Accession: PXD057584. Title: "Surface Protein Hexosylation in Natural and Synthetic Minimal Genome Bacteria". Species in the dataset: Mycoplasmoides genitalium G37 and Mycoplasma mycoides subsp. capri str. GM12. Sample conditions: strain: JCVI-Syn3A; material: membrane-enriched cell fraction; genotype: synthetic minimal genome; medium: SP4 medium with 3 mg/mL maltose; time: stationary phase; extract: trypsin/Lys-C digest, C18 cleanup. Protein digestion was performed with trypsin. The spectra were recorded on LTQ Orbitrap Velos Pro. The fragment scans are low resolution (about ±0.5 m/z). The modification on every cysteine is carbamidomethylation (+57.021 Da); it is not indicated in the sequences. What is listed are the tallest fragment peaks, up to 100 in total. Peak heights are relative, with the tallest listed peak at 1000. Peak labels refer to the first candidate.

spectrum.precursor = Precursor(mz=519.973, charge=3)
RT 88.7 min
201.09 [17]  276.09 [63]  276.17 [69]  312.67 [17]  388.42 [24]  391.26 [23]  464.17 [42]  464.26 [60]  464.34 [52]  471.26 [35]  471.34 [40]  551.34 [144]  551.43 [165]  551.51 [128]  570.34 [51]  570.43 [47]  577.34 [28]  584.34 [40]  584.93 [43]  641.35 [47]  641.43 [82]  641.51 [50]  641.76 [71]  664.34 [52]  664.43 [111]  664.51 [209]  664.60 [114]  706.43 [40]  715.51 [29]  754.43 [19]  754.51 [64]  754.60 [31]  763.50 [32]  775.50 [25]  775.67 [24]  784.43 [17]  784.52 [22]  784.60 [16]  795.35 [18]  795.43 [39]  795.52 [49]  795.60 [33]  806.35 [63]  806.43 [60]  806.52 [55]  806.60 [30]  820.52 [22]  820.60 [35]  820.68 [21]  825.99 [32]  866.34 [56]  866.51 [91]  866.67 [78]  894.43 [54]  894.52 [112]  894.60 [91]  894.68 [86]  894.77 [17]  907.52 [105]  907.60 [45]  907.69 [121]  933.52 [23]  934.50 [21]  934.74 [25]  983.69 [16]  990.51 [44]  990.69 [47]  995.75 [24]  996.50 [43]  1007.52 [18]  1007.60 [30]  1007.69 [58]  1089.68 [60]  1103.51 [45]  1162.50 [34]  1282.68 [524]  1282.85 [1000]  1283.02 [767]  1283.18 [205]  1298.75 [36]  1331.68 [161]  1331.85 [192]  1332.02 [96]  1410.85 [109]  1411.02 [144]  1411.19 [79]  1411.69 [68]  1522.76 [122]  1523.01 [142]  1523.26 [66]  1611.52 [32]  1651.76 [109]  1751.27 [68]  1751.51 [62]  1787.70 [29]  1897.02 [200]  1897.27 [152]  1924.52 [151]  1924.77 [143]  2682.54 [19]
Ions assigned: b2 276.17, y3 388.42, b3 391.26, y4 551.43, y10²⁺ 584.34, y5 664.51, y6 763.50, b7 795.52, y7 820.60, a8 866.51, b8 894.52, y8 907.69, b9-NH3 990.69, b9 1007.69, y11 1282.85, y12 1411.02
Putative IDs:
* FKDFLSGVLYIKK | 90%
PTMs: none | Backbone bonds with an ion: 9 of 12 | Order not fixed by the main ion series: F4-L5, I11-K13